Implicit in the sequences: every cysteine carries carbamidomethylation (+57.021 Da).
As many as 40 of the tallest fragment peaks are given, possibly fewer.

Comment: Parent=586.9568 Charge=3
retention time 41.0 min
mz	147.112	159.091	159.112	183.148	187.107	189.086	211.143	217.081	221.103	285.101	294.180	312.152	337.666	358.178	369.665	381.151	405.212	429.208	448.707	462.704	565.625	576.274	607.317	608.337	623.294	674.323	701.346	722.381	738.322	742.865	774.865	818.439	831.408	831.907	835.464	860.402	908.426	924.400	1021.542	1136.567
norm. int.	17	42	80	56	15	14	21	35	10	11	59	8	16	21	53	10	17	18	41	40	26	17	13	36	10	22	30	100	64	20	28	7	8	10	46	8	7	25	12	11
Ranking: {"TYLSGSEADYQAAVRK": "long shot, 35%", "PGAERPDQRESGQGFK": "long shot, 10%"}
Neutral mass: 1757.849 Da
Peak annotations, assuming the first:
147.112,y1
738.322,b7
818.439,y7-17
835.464,y7
924.400,b9
1021.542,y9

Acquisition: Sample species: Mycolicibacterium smegmatis. The sample: material: cells; genotype: ApeB-FLAG; treatment: anhydrotetracycline induction; dose: 10 ng/mL anhydrotetracycline; time: stationary phase (24 h); medium: Middlebrook 7H9 with 0.2% glycerol and 0.05% Tween 80; extract: anti-FLAG immunoprecipitation eluate. Digest: trypsin. Instrument = Orbitrap Fusion Lumos; fragmentation = HCD.